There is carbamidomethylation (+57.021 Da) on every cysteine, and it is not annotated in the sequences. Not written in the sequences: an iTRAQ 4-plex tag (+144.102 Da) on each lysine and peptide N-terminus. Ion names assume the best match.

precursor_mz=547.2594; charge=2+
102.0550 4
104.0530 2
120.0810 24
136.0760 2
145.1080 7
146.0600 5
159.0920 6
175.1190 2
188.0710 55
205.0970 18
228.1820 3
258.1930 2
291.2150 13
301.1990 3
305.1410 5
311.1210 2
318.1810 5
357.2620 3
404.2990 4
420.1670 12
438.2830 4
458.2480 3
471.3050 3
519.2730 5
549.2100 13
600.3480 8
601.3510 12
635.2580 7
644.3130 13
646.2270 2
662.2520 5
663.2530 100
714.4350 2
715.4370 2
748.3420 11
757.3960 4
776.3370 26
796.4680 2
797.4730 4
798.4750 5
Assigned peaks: 102.0550 imm E, 145.1080 intact tag, 159.0920 imm W, 205.0970 y1, 305.1410 b1, 318.1810 y2, 420.1670 b2, 549.2100 b3, 635.2580 a4, 646.2270 b4-NH3, 663.2530 b4, 748.3420 a5, 776.3370 b5
Best candidate: CDENILW
Conf.: confident
Elemental formula: C45[13C]3H72N11[15N]O15S
Monoisotopic mass: 1092.5032 Da
Matched intensity: 53%
Cleavages seen: 6 of 6
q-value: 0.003
Protein: Pyruvate kinase PKM (Pkm, P52480)
Protein positions: 152-158
Species: Mus musculus
Observed mass: 1092.504 Da
Specificity: one end was not made by the enzyme

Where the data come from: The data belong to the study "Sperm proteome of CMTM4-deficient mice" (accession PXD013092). Sample from Mus musculus. Digestion of the proteins employed trypsin. The peptides were measured on Q Exactive.